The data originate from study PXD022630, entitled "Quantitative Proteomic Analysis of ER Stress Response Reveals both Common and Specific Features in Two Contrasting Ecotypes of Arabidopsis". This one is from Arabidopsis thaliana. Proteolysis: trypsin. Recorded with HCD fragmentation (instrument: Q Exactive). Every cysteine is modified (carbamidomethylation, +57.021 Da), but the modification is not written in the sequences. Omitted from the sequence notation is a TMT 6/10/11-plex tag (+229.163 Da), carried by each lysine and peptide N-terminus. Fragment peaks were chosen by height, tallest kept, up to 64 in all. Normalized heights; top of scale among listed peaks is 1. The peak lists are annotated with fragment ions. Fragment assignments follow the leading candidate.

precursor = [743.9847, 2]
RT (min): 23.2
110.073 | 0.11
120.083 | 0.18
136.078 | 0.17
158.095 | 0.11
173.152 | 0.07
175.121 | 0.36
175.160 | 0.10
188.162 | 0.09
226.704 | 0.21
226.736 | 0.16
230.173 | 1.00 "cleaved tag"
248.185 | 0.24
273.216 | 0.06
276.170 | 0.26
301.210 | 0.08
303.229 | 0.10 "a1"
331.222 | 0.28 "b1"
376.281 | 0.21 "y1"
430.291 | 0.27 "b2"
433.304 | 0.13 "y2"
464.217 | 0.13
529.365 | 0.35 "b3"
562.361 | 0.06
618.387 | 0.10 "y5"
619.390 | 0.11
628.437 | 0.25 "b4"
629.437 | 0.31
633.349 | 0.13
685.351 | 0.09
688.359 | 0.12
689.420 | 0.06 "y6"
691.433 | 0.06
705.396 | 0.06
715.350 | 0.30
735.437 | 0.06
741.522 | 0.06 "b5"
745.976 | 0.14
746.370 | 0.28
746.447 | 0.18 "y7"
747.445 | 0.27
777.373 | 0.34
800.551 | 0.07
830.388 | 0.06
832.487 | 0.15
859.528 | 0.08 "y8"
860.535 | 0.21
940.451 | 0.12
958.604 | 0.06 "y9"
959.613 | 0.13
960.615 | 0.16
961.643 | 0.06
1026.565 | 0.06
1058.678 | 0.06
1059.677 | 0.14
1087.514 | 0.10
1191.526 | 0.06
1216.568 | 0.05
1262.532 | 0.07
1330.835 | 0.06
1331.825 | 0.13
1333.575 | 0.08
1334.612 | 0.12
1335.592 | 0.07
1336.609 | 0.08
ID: TVVVIGAGGAGK
How sure: secure
Runners-up: n/a
PTMs: only the fixed ones; Error: +17.7 ppm; Bond coverage: 9 of 11; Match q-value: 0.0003; Precursor neutral mass: 1485.955 Da; Order taken from the database: G8-A10